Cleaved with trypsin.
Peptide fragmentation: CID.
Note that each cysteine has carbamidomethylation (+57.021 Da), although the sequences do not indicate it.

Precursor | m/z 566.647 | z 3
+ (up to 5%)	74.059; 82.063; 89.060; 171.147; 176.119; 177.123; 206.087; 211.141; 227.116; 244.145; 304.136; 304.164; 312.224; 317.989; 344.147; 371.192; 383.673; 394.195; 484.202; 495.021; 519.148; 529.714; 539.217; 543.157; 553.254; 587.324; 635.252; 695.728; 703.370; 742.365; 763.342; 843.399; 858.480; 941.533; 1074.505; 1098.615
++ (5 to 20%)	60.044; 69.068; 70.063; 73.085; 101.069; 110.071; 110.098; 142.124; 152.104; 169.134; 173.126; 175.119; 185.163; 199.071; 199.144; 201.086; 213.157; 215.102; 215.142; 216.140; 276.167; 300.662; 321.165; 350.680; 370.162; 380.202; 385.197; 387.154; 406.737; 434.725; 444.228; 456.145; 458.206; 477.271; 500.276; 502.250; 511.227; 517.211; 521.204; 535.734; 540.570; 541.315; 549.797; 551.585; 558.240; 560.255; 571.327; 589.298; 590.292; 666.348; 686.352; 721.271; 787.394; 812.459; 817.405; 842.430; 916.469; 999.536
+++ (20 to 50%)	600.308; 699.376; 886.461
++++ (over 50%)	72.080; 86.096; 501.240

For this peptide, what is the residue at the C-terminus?
The residue is arginine (R).

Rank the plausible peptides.
LRDVSDTVIVVPNDR (prob. 99%)

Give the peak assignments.
y(1) 175.119; y(4) 501.240; y(5) 600.308; y(5)++ 300.662; y(6) 699.376; y(7) 812.459; y(7)++ 406.737; b(5) 571.327; b(6) 686.352; b(7) 787.394; b(7)++ 394.195; b(8) 886.461; b(9) 999.536; b(9)++ 500.276; b(10) 1098.615; b(7)-H2O++ 385.197; b(8)-H2O++ 434.725; int. VV-CO 171.147; int. VV 199.144; int. DV 215.102; Imm-S 60.044; Imm-P 70.063; Imm-V 72.080; Imm-T 74.059; Imm-L/I 86.096; Imm-V M+1 73.085

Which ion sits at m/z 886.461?
The peak at m/z 886.461 is b(8): the first 8 residues (LRDVSDTV), charge 1+.

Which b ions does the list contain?
b5, b6, b7, b8, b9 and b10.